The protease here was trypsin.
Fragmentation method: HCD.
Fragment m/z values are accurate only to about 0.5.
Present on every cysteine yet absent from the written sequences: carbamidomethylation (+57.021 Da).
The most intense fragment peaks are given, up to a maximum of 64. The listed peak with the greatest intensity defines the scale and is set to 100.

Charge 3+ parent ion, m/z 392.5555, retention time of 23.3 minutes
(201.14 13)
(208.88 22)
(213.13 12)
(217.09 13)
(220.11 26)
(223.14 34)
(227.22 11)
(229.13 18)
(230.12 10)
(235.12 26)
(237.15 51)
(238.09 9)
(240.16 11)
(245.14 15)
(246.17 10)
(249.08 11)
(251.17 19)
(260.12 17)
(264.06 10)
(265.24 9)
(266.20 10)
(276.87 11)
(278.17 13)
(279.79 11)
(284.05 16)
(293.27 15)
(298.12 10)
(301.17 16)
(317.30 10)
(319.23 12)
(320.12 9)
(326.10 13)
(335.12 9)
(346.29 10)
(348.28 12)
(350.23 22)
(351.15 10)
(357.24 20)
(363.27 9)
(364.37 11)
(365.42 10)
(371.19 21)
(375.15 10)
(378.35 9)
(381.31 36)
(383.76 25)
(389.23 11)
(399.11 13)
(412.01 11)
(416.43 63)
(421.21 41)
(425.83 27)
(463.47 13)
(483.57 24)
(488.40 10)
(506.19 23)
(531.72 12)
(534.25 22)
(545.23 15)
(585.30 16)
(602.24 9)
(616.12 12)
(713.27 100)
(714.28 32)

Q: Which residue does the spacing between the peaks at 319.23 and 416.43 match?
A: The match is proline (P): gap 97.20, residue mass 97.05.

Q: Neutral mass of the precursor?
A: Evaluating 3 × (m/z − 1.00728) gives 1174.645 Da.

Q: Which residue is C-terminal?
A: R, arginine.

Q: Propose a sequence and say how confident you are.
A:
1) LIVHPAEPSGR, probability 0.99

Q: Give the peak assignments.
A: b2 = 227.22 | y3 = 319.23 | b3 = 326.10 | y7++ = 357.24 | y4 = 416.43 | y8++ = 425.83 | y5 = 545.23 | y7 = 713.27 | y7 M+1 = 714.28

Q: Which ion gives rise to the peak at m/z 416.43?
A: The signal at m/z 416.43 corresponds to y4, namely the last 4 residues (PSGR), charge 1+.

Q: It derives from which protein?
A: Nuclease SbcCD subunit C (sbcC, O06714), residues 1111 to 1121.